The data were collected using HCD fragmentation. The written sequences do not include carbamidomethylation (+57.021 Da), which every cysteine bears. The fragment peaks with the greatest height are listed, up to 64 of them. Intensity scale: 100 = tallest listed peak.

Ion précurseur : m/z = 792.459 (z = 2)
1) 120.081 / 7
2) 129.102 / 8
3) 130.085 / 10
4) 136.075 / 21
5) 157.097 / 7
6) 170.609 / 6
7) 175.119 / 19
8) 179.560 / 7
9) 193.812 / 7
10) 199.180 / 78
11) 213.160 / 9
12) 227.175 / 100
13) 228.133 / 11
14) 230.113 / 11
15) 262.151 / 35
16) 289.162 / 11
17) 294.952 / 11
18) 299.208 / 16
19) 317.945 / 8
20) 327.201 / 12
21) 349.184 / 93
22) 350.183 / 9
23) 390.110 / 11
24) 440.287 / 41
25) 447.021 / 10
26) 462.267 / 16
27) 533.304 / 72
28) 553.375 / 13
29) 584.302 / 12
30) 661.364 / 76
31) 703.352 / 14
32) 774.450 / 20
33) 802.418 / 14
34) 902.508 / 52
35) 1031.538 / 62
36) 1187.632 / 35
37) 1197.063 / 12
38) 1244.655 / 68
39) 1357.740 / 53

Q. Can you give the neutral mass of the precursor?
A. The calculation (m/z − 1.00728) × 2 returns 1582.903 Da.

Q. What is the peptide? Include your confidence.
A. LILGGVEQLQALSSR
Certainty: 0.99

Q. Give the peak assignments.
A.
mz,ion
175.119,y1
262.151,y2
349.184,y3
462.267,y4
533.304,y5
661.364,y6
774.450,y7
902.508,y8
1031.538,y9
1187.632,y11
1244.655,y12
1357.740,y13
227.175,b2
553.375,b6
199.180,a2
129.102,GV-CO internal
157.097,GV internal
228.133,LGG internal
327.201,LGGV internal

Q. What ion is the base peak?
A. The m/z 227.175 peak is b2, meaning the first 2 residues (LI), charge 1+.

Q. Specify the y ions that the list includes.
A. y1, y2, y3, y4, y5, y6, y7, y8, y9, y11, y12 and y13.